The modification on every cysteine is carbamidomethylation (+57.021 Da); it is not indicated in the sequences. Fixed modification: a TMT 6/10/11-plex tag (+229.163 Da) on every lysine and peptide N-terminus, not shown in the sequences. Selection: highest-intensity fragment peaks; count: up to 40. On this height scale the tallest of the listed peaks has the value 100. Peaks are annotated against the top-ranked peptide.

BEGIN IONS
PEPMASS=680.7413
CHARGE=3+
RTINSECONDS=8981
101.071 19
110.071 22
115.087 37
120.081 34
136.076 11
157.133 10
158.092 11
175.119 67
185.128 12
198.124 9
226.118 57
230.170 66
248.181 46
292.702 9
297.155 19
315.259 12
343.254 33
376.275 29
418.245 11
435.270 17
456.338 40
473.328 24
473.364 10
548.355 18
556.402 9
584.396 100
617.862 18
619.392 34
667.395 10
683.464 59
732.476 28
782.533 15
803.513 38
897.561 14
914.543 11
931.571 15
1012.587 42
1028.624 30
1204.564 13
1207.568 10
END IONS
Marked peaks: 175.119: y1 +R, 435.270: y3 +FL, 548.355: y4 +I, 619.392: y5 +A, 732.476: y6 +L, 803.513: y7 +A, 931.571: y8 +Q, 1028.624: y9 +P, 343.254: b1 +L, 456.338: b2 +L, 584.396: b3 +Q, 683.464: b4 +V, 782.533: b5 +V, 897.561: b6 +D, 1012.587: b7 +D, 158.092: y1-NH3, 418.245: y3-NH3, 914.543: y8-NH3, 315.259: a1, 556.402: a3, 157.133: internal AL-CO, 185.128: internal AL, 198.124: internal PQ-CO, 226.118: internal PQ, 297.155: internal PQA, 101.071: immonium Q, 120.081: immonium F, 230.170: whole tag
Top candidate: LLQVVDDPQALAIFLR
Conf.: secure
PTMs: only the fixed ones | Formula: C92[13C]4H159N22[15N]O25 | Mass error: +1.9 ppm | Explained intensity: 78% | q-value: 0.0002 | Protein: Glutamate-rich WD repeat-containing protein 1 (Grwd1, Q810D6) | Taxon: Mus musculus | Order taken from the database: F14-L15

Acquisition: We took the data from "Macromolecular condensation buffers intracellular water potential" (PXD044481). The sample was taken from Mus musculus. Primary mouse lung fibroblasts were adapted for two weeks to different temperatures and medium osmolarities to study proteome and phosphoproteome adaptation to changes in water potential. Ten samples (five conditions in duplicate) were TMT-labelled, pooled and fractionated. Conditions of this sample: material: primary lung fibroblasts; tmt channels: control, hypoosmotic, hyperosmotic, low temperature, high temperature (duplicates) mixed in one run. Digestion: trypsin. MS2 spectra: HCD, acquired on Q Exactive.